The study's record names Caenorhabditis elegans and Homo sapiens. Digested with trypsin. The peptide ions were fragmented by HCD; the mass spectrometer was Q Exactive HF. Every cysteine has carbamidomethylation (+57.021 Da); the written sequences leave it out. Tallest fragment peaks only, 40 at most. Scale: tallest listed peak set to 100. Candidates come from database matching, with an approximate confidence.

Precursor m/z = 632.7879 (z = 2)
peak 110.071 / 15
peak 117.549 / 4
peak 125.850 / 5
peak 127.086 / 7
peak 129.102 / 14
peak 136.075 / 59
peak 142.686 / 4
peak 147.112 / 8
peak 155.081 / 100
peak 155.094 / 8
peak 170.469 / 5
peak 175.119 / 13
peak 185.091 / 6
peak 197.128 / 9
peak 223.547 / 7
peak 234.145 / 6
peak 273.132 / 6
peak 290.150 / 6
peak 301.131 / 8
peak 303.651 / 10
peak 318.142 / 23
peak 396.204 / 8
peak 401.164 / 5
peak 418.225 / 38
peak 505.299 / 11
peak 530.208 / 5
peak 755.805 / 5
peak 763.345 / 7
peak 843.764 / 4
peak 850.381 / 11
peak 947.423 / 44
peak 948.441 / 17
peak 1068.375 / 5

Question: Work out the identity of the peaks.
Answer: b2+ at 155.081, imm Y at 136.075, y9+ at 947.423, y4+ at 418.225, b3+ at 318.142, y1-H2O+ at 129.102, y8+ at 850.381, y1+ at 147.112, a2+ at 127.086, y7+ at 763.345, PS internal at 185.091, y2+ at 234.145, a3+ at 290.150, PSSE internal at 401.164, PSSEE internal at 530.208

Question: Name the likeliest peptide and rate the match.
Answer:
* PGYPSSEEPSSK - very strong, 99%

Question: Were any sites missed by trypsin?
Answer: No.

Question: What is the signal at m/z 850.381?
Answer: m/z: 850.381 | Ion: y8+ | Description: the last 8 residues (SSEEPSSK), charge 1+

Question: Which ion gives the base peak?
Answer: At m/z 155.081 the ion is b2+, which denotes the first 2 residues (PG), charge 1+.

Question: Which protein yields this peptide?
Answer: Protein FAM193B (FAM193B, Q96PV7, Homo sapiens), residues 684 to 695.